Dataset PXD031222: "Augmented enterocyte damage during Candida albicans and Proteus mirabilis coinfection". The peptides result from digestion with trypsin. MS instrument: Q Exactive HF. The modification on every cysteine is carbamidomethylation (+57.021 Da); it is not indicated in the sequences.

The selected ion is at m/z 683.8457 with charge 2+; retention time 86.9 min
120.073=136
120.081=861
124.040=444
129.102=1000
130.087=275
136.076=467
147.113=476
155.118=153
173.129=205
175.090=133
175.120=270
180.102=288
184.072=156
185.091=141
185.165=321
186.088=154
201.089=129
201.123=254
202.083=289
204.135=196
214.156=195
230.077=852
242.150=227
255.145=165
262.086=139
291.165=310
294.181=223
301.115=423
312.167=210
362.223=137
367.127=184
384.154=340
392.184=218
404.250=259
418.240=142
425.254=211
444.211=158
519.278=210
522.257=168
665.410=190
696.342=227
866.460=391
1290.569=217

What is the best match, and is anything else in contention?
NDATVALYDLSGK
Conf.: 99%

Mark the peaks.
147.113 y1+ +K | 204.135 y2+ +G | 291.165 y3+ +S | 404.250 y4+ +L | 519.278 y5+ +D | 866.460 y8+ +ALY | 230.077 b2+ +ND | 301.115 b3+ +A | 129.102 y1-H2O+ | 130.087 y1-NH3+ | 384.154 b4-H2O+ | 202.083 a2+ | 392.184 LYD internal | 136.076 imm. Y

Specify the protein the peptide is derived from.
N-acetylglucosamine regulatory protein (nagC, B4ESI8, Proteus mirabilis), residues 99 to 111.

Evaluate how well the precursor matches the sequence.
The deviation from the calculated m/z of 683.8461 is -0.6 ppm.

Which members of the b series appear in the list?
b2 and b3.